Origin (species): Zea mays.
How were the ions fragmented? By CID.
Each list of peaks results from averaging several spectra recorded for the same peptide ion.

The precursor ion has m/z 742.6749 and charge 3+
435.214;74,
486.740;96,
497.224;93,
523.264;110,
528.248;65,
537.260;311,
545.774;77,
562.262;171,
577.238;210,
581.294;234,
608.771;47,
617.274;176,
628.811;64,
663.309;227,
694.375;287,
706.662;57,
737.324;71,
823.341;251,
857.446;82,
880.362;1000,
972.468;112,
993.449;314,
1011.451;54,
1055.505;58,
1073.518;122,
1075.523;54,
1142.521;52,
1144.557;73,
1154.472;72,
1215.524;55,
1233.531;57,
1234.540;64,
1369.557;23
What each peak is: y4+ 562.262; y5+ +T 663.309; y6+ +C[+57.0215] 823.341; y7+ +G 880.362; y8+ +I 993.449; y8++ 497.224; y9++ +C[+57.0215] 577.238; y11+ +DT 1369.557; b5+ 581.294; b6+ +I 694.375; b7+ +Y 857.446; b8+ +D 972.468; b8++ 486.740; b9+ +T 1073.518; b9++ 537.260; b10+ +C[+57.0215] 1233.531; b10++ 617.274; b9-H2O+ 1055.505; b9-H2O++ 528.248; b10-H2O+ 1215.524; b10-NH3++ 608.771; b10+ isotope 1234.540
Likeliest peptide: SHSVK[+42.0106]IYDTC[+57.0215]IGC[+57.0215]TQC[+57.0215]VR (confidence 95%)
Chemical formula: C91H148N28O31S3
Monoisotopic mass: 2225.0027 Da
Matched intensity: 84%